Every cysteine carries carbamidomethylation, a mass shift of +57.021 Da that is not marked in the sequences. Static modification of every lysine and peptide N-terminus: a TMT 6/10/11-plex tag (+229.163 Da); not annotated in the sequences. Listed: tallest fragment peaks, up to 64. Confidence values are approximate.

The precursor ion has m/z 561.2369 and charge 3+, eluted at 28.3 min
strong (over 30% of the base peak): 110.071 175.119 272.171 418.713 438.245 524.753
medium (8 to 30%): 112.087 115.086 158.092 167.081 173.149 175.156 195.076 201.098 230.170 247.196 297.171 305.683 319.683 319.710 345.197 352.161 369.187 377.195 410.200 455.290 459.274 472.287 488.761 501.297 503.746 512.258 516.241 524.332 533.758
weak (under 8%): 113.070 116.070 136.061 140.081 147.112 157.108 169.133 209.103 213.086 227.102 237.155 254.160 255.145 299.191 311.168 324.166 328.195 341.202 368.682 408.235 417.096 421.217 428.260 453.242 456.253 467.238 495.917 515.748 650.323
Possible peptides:
- DRHDT(ph)PDPS(ph)PR (99%)
Calculated mass: 1680.6861 Da; Precursor error: +1.6 ppm; Bond coverage: 6 of 10; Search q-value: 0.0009; Protein: BUD13 homolog (BUD13, Q9BRD0); Protein's organism: Homo sapiens; Precursor neutral mass: 1680.689 Da; Stretches of unproven order: T5-S9
Fragment matches:
110.07 → imm. H
112.09 → imm. R-NH3
157.11 → y1-H2O
158.09 → y1-NH3
175.12 → y1
213.09 → PD internal
230.17 → tag ion
254.16 → y2-H2O
255.15 → y2-NH3
272.17 → y2
311.17 → b3-NH3++
319.68 → b3++
345.20 → b1
368.68 → b4-NH3++
377.20 → b4++
418.71 → b5-H3PO4++
438.25 → y4-H3PO4
467.24 → b6-H3PO4++
501.30 → b2
524.75 → b7-H3PO4++
650.32 → y6-H3PO4

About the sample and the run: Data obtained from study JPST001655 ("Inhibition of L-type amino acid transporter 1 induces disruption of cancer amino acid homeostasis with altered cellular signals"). Material from Homo sapiens was analysed. Recorded for this sample: material: biliary tract cancer cells; strain: KKU-100; time: 15 min; extract: Fe(III)-IMAC phosphopeptide enrichment. For digestion, trypsin was used. Tandem mass spectra were obtained on Q Exactive.